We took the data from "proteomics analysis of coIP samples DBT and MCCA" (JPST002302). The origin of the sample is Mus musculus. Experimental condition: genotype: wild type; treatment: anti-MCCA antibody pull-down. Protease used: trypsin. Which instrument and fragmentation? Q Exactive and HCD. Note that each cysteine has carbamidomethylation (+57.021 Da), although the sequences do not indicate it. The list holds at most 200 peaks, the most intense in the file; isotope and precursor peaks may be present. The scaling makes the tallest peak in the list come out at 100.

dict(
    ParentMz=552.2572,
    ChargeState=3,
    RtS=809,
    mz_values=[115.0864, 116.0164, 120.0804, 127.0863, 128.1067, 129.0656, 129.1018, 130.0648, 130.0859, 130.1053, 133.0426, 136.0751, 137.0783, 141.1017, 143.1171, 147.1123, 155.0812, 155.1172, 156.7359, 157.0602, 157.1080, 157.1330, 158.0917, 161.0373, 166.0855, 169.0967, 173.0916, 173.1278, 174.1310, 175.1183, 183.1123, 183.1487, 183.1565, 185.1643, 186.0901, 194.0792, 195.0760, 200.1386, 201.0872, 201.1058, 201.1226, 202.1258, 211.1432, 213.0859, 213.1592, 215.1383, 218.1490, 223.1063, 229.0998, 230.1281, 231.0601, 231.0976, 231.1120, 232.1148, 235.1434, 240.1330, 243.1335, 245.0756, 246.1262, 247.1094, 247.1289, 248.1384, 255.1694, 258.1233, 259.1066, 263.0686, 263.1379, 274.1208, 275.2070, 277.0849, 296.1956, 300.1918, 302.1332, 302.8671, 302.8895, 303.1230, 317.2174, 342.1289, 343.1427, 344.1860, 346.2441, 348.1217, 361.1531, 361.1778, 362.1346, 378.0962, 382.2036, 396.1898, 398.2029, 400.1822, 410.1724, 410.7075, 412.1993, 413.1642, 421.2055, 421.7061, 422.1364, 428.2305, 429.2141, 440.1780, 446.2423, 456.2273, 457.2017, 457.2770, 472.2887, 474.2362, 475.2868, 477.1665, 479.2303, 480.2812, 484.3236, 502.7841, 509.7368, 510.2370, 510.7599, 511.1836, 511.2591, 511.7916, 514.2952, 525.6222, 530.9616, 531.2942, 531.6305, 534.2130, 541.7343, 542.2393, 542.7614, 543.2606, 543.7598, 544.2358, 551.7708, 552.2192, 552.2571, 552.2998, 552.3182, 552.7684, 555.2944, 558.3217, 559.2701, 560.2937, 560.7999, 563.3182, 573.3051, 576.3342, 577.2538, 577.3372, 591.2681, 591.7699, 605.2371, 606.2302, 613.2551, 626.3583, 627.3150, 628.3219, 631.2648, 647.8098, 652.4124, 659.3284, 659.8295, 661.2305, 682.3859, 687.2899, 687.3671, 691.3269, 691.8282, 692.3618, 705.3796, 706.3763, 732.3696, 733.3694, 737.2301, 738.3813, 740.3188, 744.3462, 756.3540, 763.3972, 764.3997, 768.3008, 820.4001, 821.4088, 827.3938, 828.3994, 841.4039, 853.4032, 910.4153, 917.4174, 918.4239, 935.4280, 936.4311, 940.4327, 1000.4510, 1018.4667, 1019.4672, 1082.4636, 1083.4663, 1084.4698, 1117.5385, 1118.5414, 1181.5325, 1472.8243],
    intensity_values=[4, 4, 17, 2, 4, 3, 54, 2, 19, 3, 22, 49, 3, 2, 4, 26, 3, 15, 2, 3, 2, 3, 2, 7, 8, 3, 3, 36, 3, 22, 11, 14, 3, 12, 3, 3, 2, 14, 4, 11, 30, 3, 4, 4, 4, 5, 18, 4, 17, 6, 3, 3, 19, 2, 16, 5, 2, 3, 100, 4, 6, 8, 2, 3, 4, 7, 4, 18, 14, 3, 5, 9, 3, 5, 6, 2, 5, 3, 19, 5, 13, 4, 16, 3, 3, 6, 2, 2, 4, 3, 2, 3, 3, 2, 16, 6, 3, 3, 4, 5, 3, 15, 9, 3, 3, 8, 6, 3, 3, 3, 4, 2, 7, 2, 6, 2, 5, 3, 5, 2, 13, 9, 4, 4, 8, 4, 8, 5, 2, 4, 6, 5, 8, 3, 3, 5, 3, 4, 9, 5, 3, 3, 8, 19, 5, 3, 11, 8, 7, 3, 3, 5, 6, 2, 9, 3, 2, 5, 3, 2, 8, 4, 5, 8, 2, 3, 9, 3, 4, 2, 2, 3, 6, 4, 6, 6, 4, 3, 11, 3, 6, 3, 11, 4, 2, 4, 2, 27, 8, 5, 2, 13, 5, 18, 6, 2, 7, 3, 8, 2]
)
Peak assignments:
- y1-H2O+, 129.1018
- y1-NH3+, 130.0859
- y1-H2O+ iso1, 130.1053
- a1+, 133.0426
- y1+, 147.1123
- a2+, 246.1262
- a2+ iso1, 247.1289
- b2+, 274.1208
- y2+, 275.2070
- int(SLV), 300.1918
- int(TEA), 302.1332
- b3-H2O+, 343.1427
- y6-H2O++, 344.1860
- y3+, 346.2441
- b3+, 361.1531
- int(VM(+15.99)D), 362.1346
- int(M(+15.99)DD), 378.0962
- y7++, 410.7075
- a4+, 446.2423
- b4-H2O+, 456.2273
- y4-H2O+, 457.2770
- b4+, 474.2362
- y4+, 475.2868
- int(VM(+15.99)DD), 477.1665
- y9-CH4SO++, 509.7368
- y9-CH4SO++ iso1, 510.2370
- y9++, 541.7343
- y9++ iso1, 542.2393
- parent+++, 552.2571
- b5-H2O+, 555.2944
- y5-H2O+, 558.3217
- y10-CH4SO++, 559.2701
- b5+, 573.3051
- y5+, 576.3342
- y5+ iso1, 577.3372
- y10++, 591.2681
- y10++ iso1, 591.7699
- y11++, 647.8098
- y12-CH4SO++, 659.3284
- y12-CH4SO++ iso1, 659.8295
- y6-H2O+, 687.3671
- y12++, 691.3269
- y12++ iso1, 691.8282
- y6+, 705.3796
- y6+ iso1, 706.3763
- y7+, 820.4001
- y7+ iso1, 821.4088
- y8-H2O+, 917.4174
- y8-H2O+ iso1, 918.4239
- y8+, 935.4280
- y8+ iso1, 936.4311
- y9-CH4SO+, 1018.4667
- y9-CH4SO+ iso1, 1019.4672
- y9+, 1082.4636
- y9+ iso1, 1083.4663
- y9+ iso2, 1084.4698
- y10-CH4SO+, 1117.5385
- y10-CH4SO+ iso1, 1118.5414
- y10+, 1181.5325
Plausible peptides:
- CLSLVM(+15.99)DDETEAKK (99%)
Elemental formula: C67H115N17O27S2
Intensity explained: 43%
Bonds covered: 12 of 13
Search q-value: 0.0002